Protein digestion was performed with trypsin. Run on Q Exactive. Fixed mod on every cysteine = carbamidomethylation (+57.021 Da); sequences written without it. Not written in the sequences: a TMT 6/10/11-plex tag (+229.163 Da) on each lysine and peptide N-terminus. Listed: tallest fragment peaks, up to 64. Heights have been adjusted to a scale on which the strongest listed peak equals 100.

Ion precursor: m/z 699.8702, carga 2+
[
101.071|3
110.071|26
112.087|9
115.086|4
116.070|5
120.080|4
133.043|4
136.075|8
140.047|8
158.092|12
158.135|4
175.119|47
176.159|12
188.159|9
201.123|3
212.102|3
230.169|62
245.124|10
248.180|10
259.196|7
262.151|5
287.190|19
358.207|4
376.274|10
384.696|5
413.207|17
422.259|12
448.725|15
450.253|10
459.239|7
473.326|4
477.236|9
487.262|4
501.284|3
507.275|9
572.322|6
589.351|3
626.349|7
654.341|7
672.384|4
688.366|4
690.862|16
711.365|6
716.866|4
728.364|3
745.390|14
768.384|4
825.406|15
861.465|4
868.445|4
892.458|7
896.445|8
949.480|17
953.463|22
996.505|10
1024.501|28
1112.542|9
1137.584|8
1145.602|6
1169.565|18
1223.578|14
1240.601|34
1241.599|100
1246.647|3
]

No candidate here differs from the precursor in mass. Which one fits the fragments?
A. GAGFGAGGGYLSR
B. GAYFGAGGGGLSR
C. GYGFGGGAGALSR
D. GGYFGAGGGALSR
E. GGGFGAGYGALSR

Select C (GYGFGGGAGALSR).

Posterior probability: 99%
Fragment matches:
| m/z | ion |
|---|---|
| 112.087 | R-NH3 immonium |
| 120.080 | F immonium |
| 136.075 | Y immonium |
| 158.092 | y1-NH3 |
| 175.119 | y1 |
| 201.123 | internal LS |
| 230.169 | cleaved tag |
| 245.124 | y2-NH3 |
| 259.196 | a1 |
| 262.151 | y2 |
| 287.190 | b1 |
| 358.207 | y3-NH3 |
| 422.259 | a2 |
| 450.253 | b2 |
| 507.275 | b3 |
| 626.349 | a4 |
| 654.341 | b4 |
| 688.366 | y8 |
| 690.862 | precursor-H2O++ |
| 711.365 | b5 |
| 728.364 | y9-NH3 |
| 745.390 | y9 |
| 768.384 | b6 |
| 825.406 | b7 |
| 868.445 | a8 |
| 892.458 | y10 |
| 896.445 | b8 |
| 949.480 | y11 |
| 953.463 | b9 |
| 996.505 | a10 |
| 1024.501 | b10 |
| 1112.542 | y12 |
| 1137.584 | b11 |